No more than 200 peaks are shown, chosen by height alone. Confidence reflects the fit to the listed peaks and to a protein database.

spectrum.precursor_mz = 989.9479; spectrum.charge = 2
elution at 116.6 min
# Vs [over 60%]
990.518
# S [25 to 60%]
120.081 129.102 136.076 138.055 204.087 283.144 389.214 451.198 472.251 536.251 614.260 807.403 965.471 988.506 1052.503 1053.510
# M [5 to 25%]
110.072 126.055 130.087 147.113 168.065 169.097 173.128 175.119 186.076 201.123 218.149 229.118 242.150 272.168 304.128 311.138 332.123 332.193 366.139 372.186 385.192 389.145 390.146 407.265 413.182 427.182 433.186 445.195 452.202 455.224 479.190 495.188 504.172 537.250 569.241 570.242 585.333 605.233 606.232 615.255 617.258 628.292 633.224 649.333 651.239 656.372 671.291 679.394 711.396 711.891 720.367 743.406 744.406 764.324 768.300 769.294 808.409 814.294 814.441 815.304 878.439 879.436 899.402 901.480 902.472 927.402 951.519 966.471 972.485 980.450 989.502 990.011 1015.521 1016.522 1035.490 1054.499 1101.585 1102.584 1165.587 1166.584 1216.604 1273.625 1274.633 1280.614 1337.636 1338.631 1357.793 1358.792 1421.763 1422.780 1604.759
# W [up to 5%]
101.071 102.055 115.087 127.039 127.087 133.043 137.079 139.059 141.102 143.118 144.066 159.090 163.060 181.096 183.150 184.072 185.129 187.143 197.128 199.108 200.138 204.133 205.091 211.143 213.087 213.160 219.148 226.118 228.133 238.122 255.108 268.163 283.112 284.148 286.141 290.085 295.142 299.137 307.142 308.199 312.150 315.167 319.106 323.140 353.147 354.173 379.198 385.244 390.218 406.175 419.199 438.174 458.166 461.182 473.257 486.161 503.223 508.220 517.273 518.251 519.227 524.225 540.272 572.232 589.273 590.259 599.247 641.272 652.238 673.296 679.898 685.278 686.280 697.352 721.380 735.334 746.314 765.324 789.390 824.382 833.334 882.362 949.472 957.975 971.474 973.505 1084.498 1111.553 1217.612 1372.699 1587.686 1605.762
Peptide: YFD[Dehydrated]SFGDLSSASAIM[Oxidation]GNAK
Estimated probability: 0.60
Not ruled out: YFDS[Dehydrated]FGDLSSASAIM[Oxidation]GNAK (0.25)
The peaks do not settle the modification site.
Fragment matches (first sequence):
147.113,y1
218.149,y2
332.193,y3
389.214,y4
536.251,y5
649.333,y6
720.367,y7
807.403,y8
878.439,y9
965.471,y10
1052.503,y11
1165.587,y12
1280.614,y13
1337.636,y14
311.138,b2
495.188,b4
129.102,y1-H2O
130.087,y1-NH3
200.138,y2-H2O
201.123,y2-NH3
315.167,y3-NH3
372.186,y4-NH3
472.251,y5-CH4SO
519.227,y5-NH3
585.333,y6-CH4SO
656.372,y7-CH4SO
743.406,y8-CH4SO
789.390,y8-H2O
814.441,y9-CH4SO
988.506,y11-CH4SO
1101.585,y12-CH4SO
1604.759,y17-CH4SO
899.402,y18-H2O 2+
283.144,a2
286.141,GDL internal
319.106,M[Oxidation]GN internal
332.123,FD[Dehydrated]S internal
389.145,D[Dehydrated]SFG internal
390.146,M[Oxidation]GNA internal
479.190,FD[Dehydrated]SF internal
120.081,immonium F
136.076,immonium Y
137.079,immonium Y 13C
284.148,a2 13C
390.218,y4 13C
473.257,y5-CH4SO 13C
537.250,y5 13C
744.406,y8-CH4SO 13C
808.409,y8 13C
879.436,y9 13C
966.471,y10 13C
989.502,y11-CH4SO 13C
1053.510,y11 13C
1102.584,y12-CH4SO 13C
1166.584,y12 13C
1338.631,y14 13C
1605.762,y17-CH4SO 13C

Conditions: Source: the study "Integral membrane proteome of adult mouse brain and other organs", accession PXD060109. The sample was sourced from Mus musculus. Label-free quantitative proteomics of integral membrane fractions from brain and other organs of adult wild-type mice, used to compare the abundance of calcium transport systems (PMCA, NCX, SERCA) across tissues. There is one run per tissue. Sample details: genotype: wild type; material: lung; extract: integral membrane fraction (carbonate-extracted); time: adult. Protease: trypsin.